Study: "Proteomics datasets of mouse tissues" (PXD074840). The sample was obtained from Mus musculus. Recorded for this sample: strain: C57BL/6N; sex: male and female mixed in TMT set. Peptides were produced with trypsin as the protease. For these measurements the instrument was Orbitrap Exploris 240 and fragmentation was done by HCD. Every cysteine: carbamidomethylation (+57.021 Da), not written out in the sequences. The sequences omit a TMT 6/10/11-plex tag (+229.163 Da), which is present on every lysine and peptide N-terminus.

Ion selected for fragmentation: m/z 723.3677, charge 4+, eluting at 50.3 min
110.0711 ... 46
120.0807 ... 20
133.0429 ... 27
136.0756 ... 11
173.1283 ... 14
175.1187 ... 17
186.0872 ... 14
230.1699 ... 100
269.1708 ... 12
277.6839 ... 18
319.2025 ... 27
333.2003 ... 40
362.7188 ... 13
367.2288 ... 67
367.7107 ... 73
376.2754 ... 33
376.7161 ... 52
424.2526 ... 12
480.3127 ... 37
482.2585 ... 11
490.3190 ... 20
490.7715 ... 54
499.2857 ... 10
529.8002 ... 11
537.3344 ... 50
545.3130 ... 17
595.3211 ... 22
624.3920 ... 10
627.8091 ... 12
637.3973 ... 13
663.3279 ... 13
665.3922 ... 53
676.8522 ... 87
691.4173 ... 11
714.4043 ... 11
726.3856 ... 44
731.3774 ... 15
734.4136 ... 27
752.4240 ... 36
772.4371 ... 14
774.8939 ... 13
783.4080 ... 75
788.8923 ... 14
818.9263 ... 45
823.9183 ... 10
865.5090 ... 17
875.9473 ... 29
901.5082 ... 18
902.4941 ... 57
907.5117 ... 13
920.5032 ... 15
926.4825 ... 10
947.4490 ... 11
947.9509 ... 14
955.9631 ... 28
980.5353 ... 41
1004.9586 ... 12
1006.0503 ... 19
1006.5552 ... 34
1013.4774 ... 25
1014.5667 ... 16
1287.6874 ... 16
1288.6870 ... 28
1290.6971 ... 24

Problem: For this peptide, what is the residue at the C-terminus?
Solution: Lysine (K)

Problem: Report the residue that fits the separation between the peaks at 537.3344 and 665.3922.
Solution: The observed gap, 128.0578, agrees with the residue mass of glutamine (Q), 128.0586.

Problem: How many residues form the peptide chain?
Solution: Number of residues: 20.

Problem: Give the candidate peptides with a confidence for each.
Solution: HLGQSLDCNANVYMRPWENK (confidence 99%)

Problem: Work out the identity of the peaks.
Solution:
| m/z | ion |
|---|---|
| 230.1699 | whole tag |
| 676.8522 | y8++ |
| 783.4080 | y10++ |
| 367.7107 | b5-H2O++ |
| 367.2288 | b1 |
| 902.4941 | y5 |
| 490.7715 | b7++ |
| 665.3922 | b4 |
| 376.7161 | b5++ |
| 537.3344 | b3 |
| 110.0711 | imm(H) |
| 818.9263 | y11++ |
| 726.3856 | y9++ |
| 980.5353 | b7 |
| 333.2003 | b4++ |
| 480.3127 | b2 |
| 752.4240 | b5 |
| 376.2754 | y1 |
| 875.9473 | y12++ |
| 955.9631 | y13++ |
| 734.4136 | b5-H2O |
| 133.0429 | imm(C(cam)) |
| 1013.4774 | y14++ |
| 595.3211 | y7++ |
| 490.3190 | y2 |
| 865.5090 | b6 |
| 947.9509 | y13-NH3++ iso1 |
| 186.0872 | int(GQ) |
| 637.3973 | a4 |
| 774.8939 | y10-NH3++ |
| 663.3279 | b10++ |
| 269.1708 | b3++ |
| 424.2526 | b6-H2O++ |
| 1004.9586 | y14-NH3++ |
| 627.8091 | b9++ |
| 947.4490 | y13-NH3++ |
| 136.0756 | imm(Y) |
| 529.8002 | y6++ |
| 482.2585 | b7-NH3++ |

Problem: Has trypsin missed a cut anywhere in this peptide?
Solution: No, none.

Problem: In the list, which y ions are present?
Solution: y1, y2, y5, y6, y7, y8, y9, y10, y11, y12, y13 and y14.

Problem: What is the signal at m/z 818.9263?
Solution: mz=818.9263; ion=y11++; description=the last 11 residues (ANVYMRPWENK), charge 2+

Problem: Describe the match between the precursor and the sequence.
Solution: The m/z calculates to 723.3678, so the error is -0.1 ppm.